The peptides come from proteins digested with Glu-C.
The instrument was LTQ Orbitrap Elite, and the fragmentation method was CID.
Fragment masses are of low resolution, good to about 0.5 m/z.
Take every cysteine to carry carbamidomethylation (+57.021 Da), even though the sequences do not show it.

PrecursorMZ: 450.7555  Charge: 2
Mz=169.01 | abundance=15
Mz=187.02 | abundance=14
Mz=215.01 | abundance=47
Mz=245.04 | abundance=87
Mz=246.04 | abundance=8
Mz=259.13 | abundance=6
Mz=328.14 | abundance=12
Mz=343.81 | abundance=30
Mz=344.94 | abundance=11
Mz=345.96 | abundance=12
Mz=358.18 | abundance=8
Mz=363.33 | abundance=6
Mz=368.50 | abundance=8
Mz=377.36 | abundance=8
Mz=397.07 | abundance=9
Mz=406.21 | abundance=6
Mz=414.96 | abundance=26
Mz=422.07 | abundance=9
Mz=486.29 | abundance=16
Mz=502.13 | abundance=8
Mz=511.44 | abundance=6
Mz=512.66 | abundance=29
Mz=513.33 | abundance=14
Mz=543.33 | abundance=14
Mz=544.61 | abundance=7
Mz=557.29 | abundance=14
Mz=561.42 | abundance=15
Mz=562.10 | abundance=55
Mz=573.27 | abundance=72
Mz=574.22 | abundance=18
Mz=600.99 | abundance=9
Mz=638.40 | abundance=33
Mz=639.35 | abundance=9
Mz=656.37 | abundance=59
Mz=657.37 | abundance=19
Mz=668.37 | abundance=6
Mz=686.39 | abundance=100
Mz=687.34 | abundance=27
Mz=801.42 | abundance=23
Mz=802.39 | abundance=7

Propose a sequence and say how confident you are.
VDLSKIPE - 99%

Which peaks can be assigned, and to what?
y2 = 245.04, y3 = 358.18, y4 = 486.29, y5 = 573.27, y6 = 686.39, y6(2+) = 343.81, y7 = 801.42, b2 = 215.01, b3 = 328.14, b5 = 543.33, b6 = 656.37, b7(2+) = 377.36, y6-H2O = 668.37, b6-H2O = 638.40, a2 = 187.02, y5 M+1 = 574.22, b6 M+1 = 657.37, y6 M+1 = 687.34, y7 M+1 = 802.39

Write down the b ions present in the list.
b2, b3, b5, b6 and b7.

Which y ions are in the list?
y2, y3, y4, y5, y6 and y7.

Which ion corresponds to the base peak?
m/z 686.39 corresponds to y6, i.e. the last 6 residues (LSKIPE), charge 1+.

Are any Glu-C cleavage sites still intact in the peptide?
The peptide contains none.